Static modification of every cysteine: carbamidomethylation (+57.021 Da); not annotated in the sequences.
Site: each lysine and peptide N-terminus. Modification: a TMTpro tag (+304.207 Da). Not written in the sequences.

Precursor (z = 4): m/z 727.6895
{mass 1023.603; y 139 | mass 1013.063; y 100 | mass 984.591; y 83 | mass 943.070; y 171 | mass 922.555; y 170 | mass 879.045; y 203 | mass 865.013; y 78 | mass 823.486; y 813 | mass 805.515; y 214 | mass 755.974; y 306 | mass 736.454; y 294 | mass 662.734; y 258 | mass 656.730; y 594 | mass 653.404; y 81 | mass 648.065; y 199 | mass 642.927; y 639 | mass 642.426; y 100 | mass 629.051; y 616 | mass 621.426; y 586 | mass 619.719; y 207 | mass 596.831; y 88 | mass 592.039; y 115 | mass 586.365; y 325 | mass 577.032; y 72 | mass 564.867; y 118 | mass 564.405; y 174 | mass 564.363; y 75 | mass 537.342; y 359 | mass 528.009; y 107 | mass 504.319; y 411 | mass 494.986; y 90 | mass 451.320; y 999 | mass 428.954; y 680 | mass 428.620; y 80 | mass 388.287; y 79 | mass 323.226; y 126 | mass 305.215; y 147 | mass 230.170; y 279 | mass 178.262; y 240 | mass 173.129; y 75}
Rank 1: KKDPEVFQTVSDGLK
Estimated confidence: 99%
Mods: only the fixed ones
Formula: C107[13C]28H223N23[15N]8O37
Monoisotopic mass: 2906.7223 Da
Mass error: +2.3 ppm
Bond coverage: 11 of 14
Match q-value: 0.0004
Organism: Mus musculus
Precursor neutral mass: 2906.729 Da
Peak identities: whole tag 305.215; b3^3+ 428.954; y1 451.320; b5^3+ 504.319; b6^3+ 537.342; y2 564.405; b7^3+ 586.365; y3 621.426; b8^3+ 629.051; b3^2+ 642.927; b9^3+ 662.734; y4 736.454; b5^2+ 755.974; b6^2+ 805.515; y5 823.486; b7^2+ 879.045; y6 922.555; b8^2+ 943.070; b9-H2O^2+ 984.591; y7 1023.603

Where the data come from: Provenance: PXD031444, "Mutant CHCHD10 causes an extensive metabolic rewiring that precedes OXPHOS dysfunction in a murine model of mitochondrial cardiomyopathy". Species: Mus musculus. Conditions of this sample: material: heart. The digest was prepared with trypsin. Instrument: Orbitrap Fusion Lumos; fragmentation: HCD.